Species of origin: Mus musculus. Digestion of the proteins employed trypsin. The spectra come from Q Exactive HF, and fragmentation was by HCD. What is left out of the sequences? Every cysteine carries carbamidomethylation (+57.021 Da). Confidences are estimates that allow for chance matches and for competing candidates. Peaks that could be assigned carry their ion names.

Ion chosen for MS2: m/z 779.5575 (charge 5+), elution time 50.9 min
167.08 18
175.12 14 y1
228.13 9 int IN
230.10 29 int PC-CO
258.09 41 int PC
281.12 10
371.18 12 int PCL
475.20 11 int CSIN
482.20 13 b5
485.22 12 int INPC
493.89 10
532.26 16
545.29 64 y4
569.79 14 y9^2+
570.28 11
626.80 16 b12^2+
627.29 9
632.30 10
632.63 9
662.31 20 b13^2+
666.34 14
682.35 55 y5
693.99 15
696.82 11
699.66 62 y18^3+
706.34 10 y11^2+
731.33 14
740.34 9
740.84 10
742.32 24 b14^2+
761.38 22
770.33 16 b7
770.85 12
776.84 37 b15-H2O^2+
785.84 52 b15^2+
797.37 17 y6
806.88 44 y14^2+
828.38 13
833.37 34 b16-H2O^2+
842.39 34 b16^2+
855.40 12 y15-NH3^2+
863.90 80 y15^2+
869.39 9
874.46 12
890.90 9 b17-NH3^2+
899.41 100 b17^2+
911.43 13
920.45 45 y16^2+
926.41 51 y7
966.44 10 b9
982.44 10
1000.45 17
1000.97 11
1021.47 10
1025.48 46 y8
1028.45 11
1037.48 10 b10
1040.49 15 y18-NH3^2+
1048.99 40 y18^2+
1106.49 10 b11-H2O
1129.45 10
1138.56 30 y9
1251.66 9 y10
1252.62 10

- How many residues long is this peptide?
  35 amino acid residues.

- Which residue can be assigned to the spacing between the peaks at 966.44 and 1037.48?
  Measured gap 71.04 versus residue mass 71.04: a match to alanine (A).

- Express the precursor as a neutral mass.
  It comes to 3892.751 Da, via (m/z − 1.00728) × 5.

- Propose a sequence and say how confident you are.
  GSEAHCKPVASQACSINPCLNGGSCLLVEDHPLCR
Confidence in the match: confident

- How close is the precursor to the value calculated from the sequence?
  The deviation from the calculated m/z of 779.5580 is -0.6 ppm.